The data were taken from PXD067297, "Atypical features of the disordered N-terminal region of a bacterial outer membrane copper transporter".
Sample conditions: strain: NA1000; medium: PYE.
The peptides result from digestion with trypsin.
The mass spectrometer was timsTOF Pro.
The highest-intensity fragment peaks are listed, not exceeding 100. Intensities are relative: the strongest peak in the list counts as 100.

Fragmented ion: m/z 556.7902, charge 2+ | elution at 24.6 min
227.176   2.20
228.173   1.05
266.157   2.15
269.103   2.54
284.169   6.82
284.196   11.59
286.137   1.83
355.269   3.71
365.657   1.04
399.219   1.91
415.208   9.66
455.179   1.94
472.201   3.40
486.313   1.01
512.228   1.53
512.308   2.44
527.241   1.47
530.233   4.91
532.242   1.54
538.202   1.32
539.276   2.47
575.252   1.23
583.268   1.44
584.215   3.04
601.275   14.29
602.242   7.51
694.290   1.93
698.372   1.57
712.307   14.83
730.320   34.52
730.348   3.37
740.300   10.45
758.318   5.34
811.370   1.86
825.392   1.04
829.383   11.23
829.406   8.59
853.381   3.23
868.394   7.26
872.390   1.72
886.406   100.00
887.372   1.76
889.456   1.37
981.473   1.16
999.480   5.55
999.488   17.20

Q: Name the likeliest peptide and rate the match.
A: ILGVEADMHK [very strong, 99%]

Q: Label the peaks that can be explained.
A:
- 227.176: b_2
- 269.103: int. MH
- 284.169: y_2
- 284.196: b_3
- 286.137: int. GVE
- 365.657: y_6²⁺
- 399.219: int. LGVE
- 415.208: y_3
- 512.228: y_4-H2O
- 512.308: b_5
- 530.233: y_4
- 583.268: y_5-H2O
- 601.275: y_5
- 698.372: b_7
- 712.307: y_6-H2O
- 730.320: y_6
- 811.370: y_7-H2O
- 829.383: y_7
- 829.406: b_8
- 868.394: y_8-H2O
- 886.406: y_8
- 981.473: y_9-H2O
- 999.488: y_9